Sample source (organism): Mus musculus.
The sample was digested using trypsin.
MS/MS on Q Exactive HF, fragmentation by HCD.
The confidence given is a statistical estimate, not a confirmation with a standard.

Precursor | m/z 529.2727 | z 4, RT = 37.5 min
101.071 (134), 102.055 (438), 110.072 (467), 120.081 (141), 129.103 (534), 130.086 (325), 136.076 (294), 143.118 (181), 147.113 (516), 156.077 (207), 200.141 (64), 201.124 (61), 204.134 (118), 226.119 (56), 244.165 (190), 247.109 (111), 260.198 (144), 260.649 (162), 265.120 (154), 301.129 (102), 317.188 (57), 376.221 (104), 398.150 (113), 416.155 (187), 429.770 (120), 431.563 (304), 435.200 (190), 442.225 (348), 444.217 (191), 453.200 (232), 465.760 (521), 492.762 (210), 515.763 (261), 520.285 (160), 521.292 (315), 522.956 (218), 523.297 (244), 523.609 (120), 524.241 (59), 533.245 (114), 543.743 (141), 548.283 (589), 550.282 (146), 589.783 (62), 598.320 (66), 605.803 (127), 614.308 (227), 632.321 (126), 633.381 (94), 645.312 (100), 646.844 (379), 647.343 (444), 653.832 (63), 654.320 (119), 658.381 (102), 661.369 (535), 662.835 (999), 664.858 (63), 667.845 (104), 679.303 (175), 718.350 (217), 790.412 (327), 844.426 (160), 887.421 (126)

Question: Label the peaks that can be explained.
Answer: 147.113 = y1 +K; 260.198 = y2 +L; 492.762 = y8^2+; 550.282 = y9^2+ +D; 614.308 = y10^2+ +Q; 662.835 = y11^2+ +P; 442.225 = y11^3+; 435.200 = b3 +YRD; 548.283 = b4 +I; 661.369 = b5 +L; 790.412 = b6 +E; 129.103 = y1-H2O; 130.086 = y1-NH3; 653.832 = y11-H2O^2+; 654.320 = y11-NH3^2+; 718.350 = y12-H2O^2+; 520.285 = a4; 201.124 = int SL; 226.119 = int PQ; 101.071 = imm Q; 102.055 = imm E; 110.072 = imm H; 136.076 = imm Y

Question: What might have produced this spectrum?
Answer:
  YRDILEPQDERHSQSLK | very high, 99%

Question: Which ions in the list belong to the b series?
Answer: b3, b4, b5 and b6.

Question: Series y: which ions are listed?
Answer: y1, y2, y8, y9, y10 and y11.

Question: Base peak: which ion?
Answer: The peak at m/z 662.835 is y11^2+: the last 11 residues (PQDERHSQSLK), charge 2+.